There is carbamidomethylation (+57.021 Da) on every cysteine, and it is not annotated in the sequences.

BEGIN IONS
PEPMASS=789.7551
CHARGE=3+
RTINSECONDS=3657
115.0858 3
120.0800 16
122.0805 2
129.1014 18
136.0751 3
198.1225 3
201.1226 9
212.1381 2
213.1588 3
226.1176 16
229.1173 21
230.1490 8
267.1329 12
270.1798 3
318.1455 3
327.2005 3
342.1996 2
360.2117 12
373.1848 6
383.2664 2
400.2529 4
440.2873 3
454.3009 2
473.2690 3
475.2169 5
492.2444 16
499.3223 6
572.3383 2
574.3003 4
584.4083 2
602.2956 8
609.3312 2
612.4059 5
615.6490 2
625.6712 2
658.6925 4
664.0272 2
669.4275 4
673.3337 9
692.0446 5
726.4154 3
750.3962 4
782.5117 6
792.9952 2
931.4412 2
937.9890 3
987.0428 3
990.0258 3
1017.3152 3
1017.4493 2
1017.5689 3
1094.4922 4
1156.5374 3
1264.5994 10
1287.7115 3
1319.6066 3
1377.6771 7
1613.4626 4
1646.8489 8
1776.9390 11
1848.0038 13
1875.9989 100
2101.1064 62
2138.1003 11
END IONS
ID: TKGLVLGIYSKEKEDDVPQFT - 99%
Elemental formula: C107H171N25O35
Theoretical neutral mass: 2366.2369 Da
Precursor error: +2.8 ppm
Explained intensity: 64%
Bonds covered: 9 of 20
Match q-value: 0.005
Precursor neutral mass: 2366.243 Da
Order taken from the database: T1-K2, G3-L4, Y9-D16, P18-Q19, F20-T21
Annotation: 267.1329 (y2), 492.2444 (y4), 2138.1003 (y19), 230.1490 (b2), 400.2529 (b4), 499.3223 (b5), 612.4059 (b6), 669.4275 (b7), 782.5117 (b8), 1776.9390 (b16), 1875.9989 (b17), 2101.1064 (b19), 475.2169 (y4-NH3), 212.1381 (b2-H2O), 572.3383 (b11-NH3²⁺), 584.4083 (a6), 1848.0038 (a17), 198.1225 (int PQ-CO), 213.1588 (int LV), 226.1176 (int PQ), 270.1798 (int GLV), 373.1848 (int PQF), 383.2664 (int GLVL), 473.2690 (int SKEK), 120.0800 (immonium F), 136.0751 (immonium Y)

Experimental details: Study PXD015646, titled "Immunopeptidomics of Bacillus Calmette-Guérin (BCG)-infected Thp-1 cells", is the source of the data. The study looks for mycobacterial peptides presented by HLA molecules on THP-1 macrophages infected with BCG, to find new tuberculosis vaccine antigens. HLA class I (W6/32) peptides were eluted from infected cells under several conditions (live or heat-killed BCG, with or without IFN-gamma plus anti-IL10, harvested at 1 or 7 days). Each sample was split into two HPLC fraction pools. Recorded for this sample: organism: Homo sapiens infected with Mycobacterium bovis BCG; strain: THP-1; material: macrophage-like cells (PMA-differentiated); treatment: infection with BCG-GFP; extract: HLA class I-bound peptides (W6/32 immunoprecipitation); fraction: pooled odd HPLC fractions. The peptides were measured without protease digestion. The spectra were recorded on Orbitrap Fusion Lumos.